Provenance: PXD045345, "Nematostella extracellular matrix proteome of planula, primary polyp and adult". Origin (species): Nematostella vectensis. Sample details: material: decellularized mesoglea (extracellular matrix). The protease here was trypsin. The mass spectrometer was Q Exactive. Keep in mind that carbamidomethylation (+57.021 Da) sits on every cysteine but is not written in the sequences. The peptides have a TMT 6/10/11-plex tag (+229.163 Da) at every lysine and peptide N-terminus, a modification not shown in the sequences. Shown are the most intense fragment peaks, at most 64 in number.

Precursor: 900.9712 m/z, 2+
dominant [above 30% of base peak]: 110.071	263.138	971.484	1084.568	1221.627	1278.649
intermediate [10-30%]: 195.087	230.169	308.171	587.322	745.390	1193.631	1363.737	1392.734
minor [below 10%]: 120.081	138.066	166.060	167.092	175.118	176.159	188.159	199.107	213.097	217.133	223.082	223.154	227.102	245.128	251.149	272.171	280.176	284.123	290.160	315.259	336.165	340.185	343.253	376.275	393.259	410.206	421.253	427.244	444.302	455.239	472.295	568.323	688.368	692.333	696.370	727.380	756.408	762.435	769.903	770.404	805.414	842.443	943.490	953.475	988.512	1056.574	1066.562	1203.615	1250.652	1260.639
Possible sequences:
  LEDTGPELHGLFPF	0.99
Modified residues: only the fixed ones | Calculated monoisotopic mass: 1799.9297 Da | Error: -1.0 ppm | Bonds covered: 12 of 13 | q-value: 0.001 | Protein: FERM, RhoGEF and pleckstrin domain-containing protein 2 (NEMVEDRAFT_v1g216385, A7SRN5) | Protein positions: 969-982 | Measured neutral mass: 1799.928 Da | Specificity: one end was not made by the enzyme
What each peak is:
m/z 110.071: imm(H)
m/z 1278.649: b10
m/z 971.484: b7
m/z 1084.568: b8
m/z 263.138: y2
m/z 1221.627: b9
m/z 587.322: b3
m/z 195.087: int. HG
m/z 745.390: b5
m/z 308.171: int. LHG
m/z 230.169: whole tag
m/z 1193.631: a9
m/z 696.370: b11++
m/z 1056.574: a8
m/z 943.490: a7
m/z 227.102: int. PE
m/z 343.253: b1
m/z 120.081: imm(F)
m/z 472.295: b2
m/z 688.368: b4
m/z 410.206: y3
m/z 842.443: b6
m/z 251.149: int. LH
m/z 1250.652: a10
m/z 455.239: int. HGLF
m/z 245.128: y2-H2O
m/z 167.092: int. HG-CO
m/z 315.259: a1
m/z 223.154: int. LH-CO
m/z 953.475: b7-H2O
m/z 1260.639: b10-H2O
m/z 727.380: b5-H2O
m/z 1203.615: b9-H2O
m/z 199.107: int. PE-CO
m/z 284.123: int. GPE
m/z 1066.562: b8-H2O
m/z 421.253: int. LHGL
m/z 769.903: b12++
m/z 340.185: int. PEL
m/z 444.302: a2